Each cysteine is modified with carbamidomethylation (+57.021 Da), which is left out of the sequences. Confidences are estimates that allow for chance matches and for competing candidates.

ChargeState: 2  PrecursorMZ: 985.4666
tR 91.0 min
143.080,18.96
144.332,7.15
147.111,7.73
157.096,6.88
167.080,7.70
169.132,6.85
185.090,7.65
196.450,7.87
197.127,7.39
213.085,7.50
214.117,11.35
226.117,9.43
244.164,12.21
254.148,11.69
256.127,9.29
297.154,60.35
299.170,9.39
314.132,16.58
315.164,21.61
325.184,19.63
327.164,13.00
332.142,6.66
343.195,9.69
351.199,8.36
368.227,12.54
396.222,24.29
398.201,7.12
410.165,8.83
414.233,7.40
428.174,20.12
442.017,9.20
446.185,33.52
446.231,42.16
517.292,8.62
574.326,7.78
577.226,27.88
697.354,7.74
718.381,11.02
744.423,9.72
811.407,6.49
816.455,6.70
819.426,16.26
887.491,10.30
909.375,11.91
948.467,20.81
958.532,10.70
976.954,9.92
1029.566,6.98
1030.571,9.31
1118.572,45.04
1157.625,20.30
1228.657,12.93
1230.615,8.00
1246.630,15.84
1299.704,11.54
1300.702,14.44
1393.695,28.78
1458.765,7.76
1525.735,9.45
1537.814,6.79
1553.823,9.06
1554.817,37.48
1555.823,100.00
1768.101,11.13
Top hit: [+42.0106]-TSTNMFQGLETGSKPSSR (confident, 99%)
Elemental formula: C81H132N24O31S; Calculated monoisotopic mass: 1968.9211 Da; Intensity explained: 34%; Bonds covered: 11 of 17; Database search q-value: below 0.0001; Protein: Jupiter microtubule associated homolog 2 (JPT2, A0A671VQQ8); Protein positions: 2-19; Organism: Sparus aurata; Order taken from the database: T1-T3, G12-S13, P15-R18
What each peak is: 213.085 b2-H2O+; 299.170 QGL internal; 314.132 b3-H2O+; 332.142 b3+; 428.174 b4-H2O+; 446.185 b4+; 446.231 y4+; 574.326 y5+; 577.226 b5+; 697.354 y13++; 718.381 y7+; 819.426 y8+; 909.375 b8+; 948.467 y9+; 976.954 precursor-NH3++; 1118.572 y11+; 1246.630 y12+; 1393.695 y13+

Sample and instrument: Sample: Sparus aurata. The proteins were cleaved with trypsin. Source instrument: Q Exactive.